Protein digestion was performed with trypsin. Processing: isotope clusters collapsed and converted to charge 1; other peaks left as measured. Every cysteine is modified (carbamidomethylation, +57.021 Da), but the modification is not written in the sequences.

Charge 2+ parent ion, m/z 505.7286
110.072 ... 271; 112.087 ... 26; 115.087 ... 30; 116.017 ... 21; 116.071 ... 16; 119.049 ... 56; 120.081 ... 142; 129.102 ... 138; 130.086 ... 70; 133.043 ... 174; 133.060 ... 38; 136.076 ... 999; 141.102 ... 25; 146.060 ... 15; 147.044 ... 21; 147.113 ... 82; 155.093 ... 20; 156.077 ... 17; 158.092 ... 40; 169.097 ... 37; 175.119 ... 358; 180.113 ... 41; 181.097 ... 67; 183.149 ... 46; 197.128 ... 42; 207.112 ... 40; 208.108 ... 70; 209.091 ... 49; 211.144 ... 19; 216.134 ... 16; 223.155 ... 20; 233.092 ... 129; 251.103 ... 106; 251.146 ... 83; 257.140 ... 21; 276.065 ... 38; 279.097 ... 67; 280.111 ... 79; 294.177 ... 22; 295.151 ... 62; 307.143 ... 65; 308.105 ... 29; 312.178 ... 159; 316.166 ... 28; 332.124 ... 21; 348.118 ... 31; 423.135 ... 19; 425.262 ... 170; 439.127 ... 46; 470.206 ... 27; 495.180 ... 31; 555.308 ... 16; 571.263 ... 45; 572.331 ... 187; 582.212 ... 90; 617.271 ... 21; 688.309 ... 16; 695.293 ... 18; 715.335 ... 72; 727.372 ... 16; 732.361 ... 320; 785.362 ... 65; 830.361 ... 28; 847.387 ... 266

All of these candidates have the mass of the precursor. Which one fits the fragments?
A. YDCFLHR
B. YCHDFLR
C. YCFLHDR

(A)
b and y ions matched: 8 for A, 2 for B and 2 for C.

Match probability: 99%
Identified fragments: 136.08 imm. Y, 175.12 y_1+, 732.36 y_5+, 110.07 imm. H, 847.39 y_6+, 572.33 y_4+, 133.04 imm. C(cam), 425.26 y_3+, 312.18 y_2+, 120.08 imm. F, 251.10 a_2+, 280.11 internal CF-CO, 715.34 y_5-NH3+, 279.10 b_2+, 295.15 y_2-NH3+, 439.13 b_3+, 158.09 y_1-NH3+, 276.07 internal DC, 308.11 internal CF, 830.36 y_6-NH3+, 112.09 imm. R-NH3, 423.14 internal DCF, 555.31 y_4-NH3+